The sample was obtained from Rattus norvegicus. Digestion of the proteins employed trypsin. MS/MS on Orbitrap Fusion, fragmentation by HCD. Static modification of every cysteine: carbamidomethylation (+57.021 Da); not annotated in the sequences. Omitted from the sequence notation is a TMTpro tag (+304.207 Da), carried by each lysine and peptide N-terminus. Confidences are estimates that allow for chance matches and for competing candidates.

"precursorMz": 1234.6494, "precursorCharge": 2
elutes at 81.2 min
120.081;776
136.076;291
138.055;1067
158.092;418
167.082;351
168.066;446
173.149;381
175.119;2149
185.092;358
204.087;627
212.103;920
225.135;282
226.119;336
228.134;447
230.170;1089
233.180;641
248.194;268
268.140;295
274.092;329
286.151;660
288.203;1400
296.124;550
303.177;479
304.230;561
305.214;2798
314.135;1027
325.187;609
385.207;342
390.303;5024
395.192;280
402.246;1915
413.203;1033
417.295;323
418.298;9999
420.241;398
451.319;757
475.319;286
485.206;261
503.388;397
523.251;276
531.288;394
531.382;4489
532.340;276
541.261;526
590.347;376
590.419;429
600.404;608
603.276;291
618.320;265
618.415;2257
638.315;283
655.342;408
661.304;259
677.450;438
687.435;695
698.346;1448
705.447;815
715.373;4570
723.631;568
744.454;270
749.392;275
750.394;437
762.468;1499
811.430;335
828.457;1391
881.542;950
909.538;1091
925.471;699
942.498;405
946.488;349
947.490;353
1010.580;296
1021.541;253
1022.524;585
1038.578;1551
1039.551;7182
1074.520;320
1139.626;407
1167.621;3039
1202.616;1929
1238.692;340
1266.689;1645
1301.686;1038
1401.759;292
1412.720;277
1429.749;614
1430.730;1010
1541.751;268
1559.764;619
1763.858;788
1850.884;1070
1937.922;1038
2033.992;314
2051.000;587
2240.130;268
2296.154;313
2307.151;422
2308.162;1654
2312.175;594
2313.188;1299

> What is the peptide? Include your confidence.
LLSSGFEEVYPNLPSEVQR - 0.99

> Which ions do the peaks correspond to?
b1 (418.298); y9 (1039.551); a1 (390.303); y6 (715.373); b2 (531.382); b8 (1167.621); cleaved tag (305.214); b3 (618.415); y1 (175.119); y10 (1202.616); y3 (402.246); b9 (1266.689); b7 (1038.578); b5 (762.468); y6-NH3 (698.346); y7 (828.457); b6 (909.538); y16 (1850.884); y11 (1301.686); y17 (1937.922); internal-PSEV (413.203); internal-PSE (314.135); y12 (1430.730); a6 (881.542); internal-PN (212.103); b4 (705.447); y15 (1763.858); immonium F (120.081); y8-NH3 (925.471); b4-H2O (687.435); y2-NH3 (286.151); y13 (1559.764); b10 (1429.749); internal-PNL (325.187); b3-H2O (600.404); y18 (2051.000); y9-NH3 (1022.524); internal-PSE-H2O (296.124); internal-PSEVQ (541.261); y2 (303.177); internal-NL (228.134); a4 (677.450); a3 (590.419); y1-NH3 (158.092); a8 (1139.626); y8 (942.498); a2 (503.388); y4 (531.288); internal-PS (185.092); internal-PS-H2O (167.082); a9 (1238.692); y7-NH3 (811.430); y18-NH3 (2033.992); a7 (1010.580); a10 (1401.759); immonium Y (136.076); internal-PNLPSE (638.315); y12-H2O (1412.720); b5-H2O (744.454); y13-H2O (1541.751); y5 (618.320); y9-H2O (1021.541)